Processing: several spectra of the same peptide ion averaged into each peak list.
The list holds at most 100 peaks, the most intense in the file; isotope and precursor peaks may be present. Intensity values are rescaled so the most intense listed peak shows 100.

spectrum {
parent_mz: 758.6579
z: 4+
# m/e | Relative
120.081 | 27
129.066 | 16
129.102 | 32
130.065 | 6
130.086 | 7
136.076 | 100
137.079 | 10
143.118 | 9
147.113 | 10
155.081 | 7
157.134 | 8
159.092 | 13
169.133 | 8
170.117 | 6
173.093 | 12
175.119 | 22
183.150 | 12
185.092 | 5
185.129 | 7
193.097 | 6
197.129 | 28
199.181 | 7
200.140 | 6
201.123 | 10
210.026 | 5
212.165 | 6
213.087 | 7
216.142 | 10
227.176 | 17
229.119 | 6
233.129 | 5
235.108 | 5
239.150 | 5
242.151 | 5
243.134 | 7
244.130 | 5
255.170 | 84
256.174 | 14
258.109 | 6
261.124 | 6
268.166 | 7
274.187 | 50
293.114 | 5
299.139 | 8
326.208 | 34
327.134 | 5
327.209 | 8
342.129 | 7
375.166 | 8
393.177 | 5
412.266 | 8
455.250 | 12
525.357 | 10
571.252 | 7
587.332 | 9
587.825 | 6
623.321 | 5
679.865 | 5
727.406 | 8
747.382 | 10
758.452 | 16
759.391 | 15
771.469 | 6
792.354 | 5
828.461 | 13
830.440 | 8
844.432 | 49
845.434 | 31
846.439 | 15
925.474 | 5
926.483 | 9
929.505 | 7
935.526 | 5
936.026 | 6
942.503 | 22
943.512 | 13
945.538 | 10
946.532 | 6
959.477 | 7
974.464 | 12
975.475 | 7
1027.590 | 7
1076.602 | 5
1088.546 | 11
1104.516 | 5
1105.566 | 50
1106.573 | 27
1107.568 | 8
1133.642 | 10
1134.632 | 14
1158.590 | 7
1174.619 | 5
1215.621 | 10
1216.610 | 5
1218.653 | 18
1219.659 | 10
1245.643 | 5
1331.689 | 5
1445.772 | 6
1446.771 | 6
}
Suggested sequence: LLAEAGY[+28.9902]TADKPLTINLLYNTSDLHKK
ID confidence: 0.99
Mods: nitrosylation on Y7; Formula: C136H219N35O43; Theoretical neutral mass: 3030.6026 Da; Share of listed intensity explained: 35%; Cleavages seen: 12 of 26; Source protein: Periplasmic oligopeptide-binding protein OppA (oppA, P23843); Location: 373-399; Residues whose order the peaks leave open: A3-Y7, T8-K11, P12-I15, N16-L17, S22-D23, H25-K26
Identified fragments:
129.10: y1-H2O
130.09: y1-NH3
136.08: imm. Y
137.08: imm. Y isotope
147.11: y1
199.18: a2
227.18: b2
258.11: int EAG
412.27: y3
525.36: y4
727.41: y6
747.38: b7
828.46: y7
925.47: y8-NH3
935.53: y16^2+
936.03: y16^2+ isotope
942.50: y8
943.51: y8 isotope
1088.55: y9-NH3
1105.57: y9
1106.57: y9 isotope
1107.57: y9 2nd isotope
1134.63: y20-NH3^2+
1218.65: y10
1219.66: y10 isotope
1245.64: b23-NH3^2+
1445.77: y12
1446.77: y12 isotope

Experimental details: Taxon: Escherichia coli. Fragmentation method: HCD.